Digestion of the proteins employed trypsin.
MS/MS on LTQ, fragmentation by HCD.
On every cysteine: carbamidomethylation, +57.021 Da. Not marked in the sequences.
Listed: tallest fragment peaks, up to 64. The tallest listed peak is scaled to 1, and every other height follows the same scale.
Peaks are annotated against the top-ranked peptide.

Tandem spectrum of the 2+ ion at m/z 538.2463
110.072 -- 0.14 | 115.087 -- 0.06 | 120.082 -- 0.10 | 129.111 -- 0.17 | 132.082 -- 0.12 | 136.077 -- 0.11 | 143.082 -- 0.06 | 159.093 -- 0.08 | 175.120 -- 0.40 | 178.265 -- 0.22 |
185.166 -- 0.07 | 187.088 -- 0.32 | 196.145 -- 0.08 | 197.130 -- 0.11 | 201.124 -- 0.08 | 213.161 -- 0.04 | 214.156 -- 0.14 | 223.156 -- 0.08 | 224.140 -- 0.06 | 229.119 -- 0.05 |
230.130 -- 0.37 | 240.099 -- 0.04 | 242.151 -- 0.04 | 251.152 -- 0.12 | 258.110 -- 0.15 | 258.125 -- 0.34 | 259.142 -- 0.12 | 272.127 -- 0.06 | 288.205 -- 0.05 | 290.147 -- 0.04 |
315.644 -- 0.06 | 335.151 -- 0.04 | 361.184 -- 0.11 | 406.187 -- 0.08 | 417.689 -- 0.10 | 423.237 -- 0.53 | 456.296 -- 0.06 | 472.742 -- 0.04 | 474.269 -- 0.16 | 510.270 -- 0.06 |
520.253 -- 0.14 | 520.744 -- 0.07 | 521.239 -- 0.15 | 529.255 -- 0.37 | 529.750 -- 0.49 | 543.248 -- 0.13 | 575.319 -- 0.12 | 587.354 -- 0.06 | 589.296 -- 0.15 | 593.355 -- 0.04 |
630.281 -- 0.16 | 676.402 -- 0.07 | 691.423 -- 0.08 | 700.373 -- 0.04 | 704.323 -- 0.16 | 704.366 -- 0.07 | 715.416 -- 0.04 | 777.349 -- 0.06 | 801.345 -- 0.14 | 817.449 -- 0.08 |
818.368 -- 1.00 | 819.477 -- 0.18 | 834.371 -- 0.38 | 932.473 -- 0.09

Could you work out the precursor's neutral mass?
Mass (neutral) 1074.478 Da, computed as (m/z − 1.00728) × 2.

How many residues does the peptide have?
It has 9 residues.

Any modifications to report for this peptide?
None.

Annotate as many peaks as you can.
{"175.120": "y1 +R", "290.147": "y2 +D", "361.184": "y3 +A", "474.269": "y4 +L", "589.296": "y5 +D", "704.323": "y6 +D", "818.368": "y7 +N", "258.125": "b2 +AW", "801.345": "y7-NH3", "230.130": "a2", "159.093": "imm W"}

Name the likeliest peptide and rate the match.
AWNDDLADR
Est. probability: 0.99
Alternatives: none in contention

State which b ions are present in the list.
b2.

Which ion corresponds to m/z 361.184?
What appears at m/z 361.184 is y3, namely the last 3 residues (ADR), charge 1+.

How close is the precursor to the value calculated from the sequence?
The calculated m/z is 538.2438, so the error is +4.7 ppm.